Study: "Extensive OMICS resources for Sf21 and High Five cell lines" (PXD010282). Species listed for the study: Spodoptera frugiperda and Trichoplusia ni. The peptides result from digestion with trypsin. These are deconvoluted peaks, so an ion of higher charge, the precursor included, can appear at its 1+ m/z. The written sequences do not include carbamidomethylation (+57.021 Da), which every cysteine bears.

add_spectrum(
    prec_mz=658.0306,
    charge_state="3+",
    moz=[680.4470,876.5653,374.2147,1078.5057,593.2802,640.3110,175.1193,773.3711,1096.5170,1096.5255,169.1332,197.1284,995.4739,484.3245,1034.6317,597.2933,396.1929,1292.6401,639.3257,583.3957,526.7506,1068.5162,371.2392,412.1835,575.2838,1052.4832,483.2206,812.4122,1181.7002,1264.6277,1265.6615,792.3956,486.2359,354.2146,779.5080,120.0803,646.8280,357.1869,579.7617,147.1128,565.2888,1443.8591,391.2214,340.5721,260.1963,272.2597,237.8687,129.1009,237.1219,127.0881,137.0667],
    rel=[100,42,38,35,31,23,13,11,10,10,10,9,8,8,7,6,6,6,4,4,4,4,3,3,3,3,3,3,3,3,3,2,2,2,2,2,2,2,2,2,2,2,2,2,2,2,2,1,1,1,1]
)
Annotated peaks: 120.0803 immonium F; 169.1332 int PV-CO; 175.1193 y1; 197.1284 int PV; 354.2146 y3-NH3; 371.2392 y3; 391.2214 int RPH; 396.1929 b7++; 484.3245 y4; 565.2888 a5; 583.3957 y5; 593.2802 b5; 597.2933 b11++; 646.8280 b12++; 680.4470 y6; 773.3711 b7-H2O; 779.5080 y7; 876.5653 y8; 995.4739 b9; 1034.6317 y10; 1068.5162 a10; 1078.5057 b10-H2O; 1096.5170 b10; 1181.7002 y11; 1292.6401 b12
Top hit: SDRPHPTFGTPVPVLPVR
Confidence: 0.99
Calculated mass: 1971.0690 Da | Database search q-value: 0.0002